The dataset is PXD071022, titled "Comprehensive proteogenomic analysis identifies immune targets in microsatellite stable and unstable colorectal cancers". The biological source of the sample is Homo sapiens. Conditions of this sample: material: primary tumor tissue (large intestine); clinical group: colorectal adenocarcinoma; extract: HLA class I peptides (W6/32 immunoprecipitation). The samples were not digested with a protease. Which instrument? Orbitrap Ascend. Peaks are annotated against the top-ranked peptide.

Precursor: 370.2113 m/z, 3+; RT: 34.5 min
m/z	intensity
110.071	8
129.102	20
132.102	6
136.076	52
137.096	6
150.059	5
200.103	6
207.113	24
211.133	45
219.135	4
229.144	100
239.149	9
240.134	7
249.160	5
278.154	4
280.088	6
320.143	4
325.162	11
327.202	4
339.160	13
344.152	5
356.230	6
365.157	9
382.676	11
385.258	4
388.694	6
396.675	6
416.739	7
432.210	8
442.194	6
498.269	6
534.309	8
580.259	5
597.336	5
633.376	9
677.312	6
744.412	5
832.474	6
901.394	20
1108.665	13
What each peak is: 150.059 (y1 +M); 278.154 (y2 +K); 534.309 (y4 +KQ); 633.376 (y5 +V); 832.474 (y7 +AQ); 416.739 (y7^2); 498.269 (y8^2 +Y); 744.412 (y6-NH3); 249.160 (a2); 356.230 (internal-QVK); 385.258 (internal-KQK); 136.076 (imm(Y))
Peptide: LYAQVKQKM, probability 99%
Modified residues: none
Intensity explained: 24%
Bonds covered: 6 of 8
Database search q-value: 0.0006
Observed mass: 1107.612 Da